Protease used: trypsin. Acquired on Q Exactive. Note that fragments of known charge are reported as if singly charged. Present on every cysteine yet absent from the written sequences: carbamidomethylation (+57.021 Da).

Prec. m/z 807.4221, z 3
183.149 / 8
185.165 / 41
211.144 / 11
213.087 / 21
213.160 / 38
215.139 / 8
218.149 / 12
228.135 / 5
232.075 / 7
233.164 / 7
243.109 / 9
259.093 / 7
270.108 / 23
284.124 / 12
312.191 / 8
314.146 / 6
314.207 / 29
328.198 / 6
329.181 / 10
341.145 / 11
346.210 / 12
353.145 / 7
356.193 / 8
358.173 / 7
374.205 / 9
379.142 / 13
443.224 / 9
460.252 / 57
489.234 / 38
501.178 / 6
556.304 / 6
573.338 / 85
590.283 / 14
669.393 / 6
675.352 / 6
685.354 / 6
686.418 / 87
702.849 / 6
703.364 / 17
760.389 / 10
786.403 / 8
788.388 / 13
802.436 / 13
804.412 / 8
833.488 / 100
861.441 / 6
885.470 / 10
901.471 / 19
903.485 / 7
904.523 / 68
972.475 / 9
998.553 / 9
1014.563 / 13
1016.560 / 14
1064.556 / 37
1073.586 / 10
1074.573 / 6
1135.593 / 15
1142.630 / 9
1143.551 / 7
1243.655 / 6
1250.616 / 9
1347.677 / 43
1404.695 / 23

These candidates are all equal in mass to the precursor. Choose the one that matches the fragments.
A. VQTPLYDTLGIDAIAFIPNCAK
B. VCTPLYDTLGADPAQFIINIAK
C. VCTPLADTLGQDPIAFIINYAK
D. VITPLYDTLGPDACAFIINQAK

Which one? D, VITPLYDTLGPDACAFIINQAK.

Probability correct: 0.99
Peak identities:
PL-CO internal: 183.149
a2: 185.165
PL internal: 211.144
PD internal: 213.087
b2: 213.160
IT internal: 215.139
y2: 218.149
IN internal: 228.135
AC internal: 232.075
NQ internal: 243.109
GPD internal: 270.108
PDA internal: 284.124
ITP internal: 312.191
NQA internal: 314.146
b3: 314.207
y3-H2O: 328.198
y3-NH3: 329.181
GPDA internal: 341.145
y3: 346.210
INQ internal: 356.193
PLY internal: 374.205
CAF internal: 379.142
y4-NH3: 443.224
y4: 460.252
PLYD internal: 489.234
y5-NH3: 556.304
y5: 573.338
PLYDT internal: 590.283
b6-H2O: 669.393
y6: 686.418
y13^2: 702.849
PLYDTL internal: 703.364
b7: 802.436
y7: 833.488
b8-H2O: 885.470
b8: 903.485
y8: 904.523
b9-H2O: 998.553
b9: 1016.560
y9: 1064.556
b10: 1073.586
y10: 1135.593
y11: 1250.616
y12: 1347.677
y13: 1404.695